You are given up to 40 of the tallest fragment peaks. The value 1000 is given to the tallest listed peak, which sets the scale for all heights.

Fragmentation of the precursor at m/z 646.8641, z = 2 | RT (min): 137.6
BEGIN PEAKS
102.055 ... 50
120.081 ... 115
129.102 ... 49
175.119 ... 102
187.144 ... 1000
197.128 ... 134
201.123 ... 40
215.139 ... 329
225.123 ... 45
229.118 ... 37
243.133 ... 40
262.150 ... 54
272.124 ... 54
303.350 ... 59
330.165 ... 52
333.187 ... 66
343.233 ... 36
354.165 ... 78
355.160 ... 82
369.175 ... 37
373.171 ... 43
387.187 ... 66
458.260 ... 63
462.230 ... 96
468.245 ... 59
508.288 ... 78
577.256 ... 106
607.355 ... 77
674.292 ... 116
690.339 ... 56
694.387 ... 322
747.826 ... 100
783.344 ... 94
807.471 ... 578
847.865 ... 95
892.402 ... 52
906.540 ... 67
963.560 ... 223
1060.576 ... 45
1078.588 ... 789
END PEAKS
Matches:
1) TIDGVISVFVSR, near certain, 99%
Chemical formula: C58H97N15O18
Calculated monoisotopic mass: 1291.7136 Da
Cleavages seen: 9 of 11
Protein: Transaldolase (tal, B9LA49)
Position in protein: 169-180
Observed mass: 1291.714 Da
Stretches of unproven order: T1-I2, F9-V10
Interpreted peaks:
y1 175.119
y2 262.150
y4 508.288
y5 607.355
y6 694.387
y7 807.471
y8 906.540
y9 963.560
y10 1078.588
b2 215.139
b3 330.165
b4 387.187
y10-H2O 1060.576
b2-H2O 197.128
b4-H2O 369.175
b5-H2O 468.245
a2 187.144
int. IS 201.123
int. ID 229.118
int. DGV 272.124
immonium F 120.081

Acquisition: Organism of origin: Nautilia sp. PV-1. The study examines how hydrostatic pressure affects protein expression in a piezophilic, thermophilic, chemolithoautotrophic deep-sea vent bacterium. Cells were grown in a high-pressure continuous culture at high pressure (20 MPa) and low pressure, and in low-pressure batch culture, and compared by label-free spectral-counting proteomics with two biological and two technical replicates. Experimental condition: strain: PV-1; material: cells; genome: NZ_CP026530. The proteins underwent trypsin digestion. The instrument used was Q Exactive HF.